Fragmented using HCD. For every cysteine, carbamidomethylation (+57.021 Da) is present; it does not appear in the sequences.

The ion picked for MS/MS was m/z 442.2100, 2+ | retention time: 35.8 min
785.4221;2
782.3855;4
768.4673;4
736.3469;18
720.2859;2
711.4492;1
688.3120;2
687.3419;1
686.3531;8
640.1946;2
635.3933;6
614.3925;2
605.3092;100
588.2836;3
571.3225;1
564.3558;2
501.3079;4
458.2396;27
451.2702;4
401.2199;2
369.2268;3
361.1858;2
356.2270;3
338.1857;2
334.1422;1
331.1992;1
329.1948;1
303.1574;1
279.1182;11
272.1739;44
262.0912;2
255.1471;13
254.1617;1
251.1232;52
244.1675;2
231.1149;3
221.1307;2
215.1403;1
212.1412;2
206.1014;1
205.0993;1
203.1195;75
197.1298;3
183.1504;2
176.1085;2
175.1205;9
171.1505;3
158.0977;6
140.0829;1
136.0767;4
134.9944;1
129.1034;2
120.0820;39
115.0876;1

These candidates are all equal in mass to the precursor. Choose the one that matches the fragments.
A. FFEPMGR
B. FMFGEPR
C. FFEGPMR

(B)
Matched b and y ion counts: 2 for A, 8 for B and 2 for C.

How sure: 0.90
Fragment ions:
y1: 175.1205
y2: 272.1739
y3: 401.2199
y4: 458.2396
y5: 605.3092
y5++: 303.1574
y6: 736.3469
b2: 279.1182
y2-H2O: 254.1617
y2-NH3: 255.1471
y5-NH3: 588.2836
a2: 251.1232
internal FG: 205.0993
internal FGE: 334.1422
immonium F: 120.0820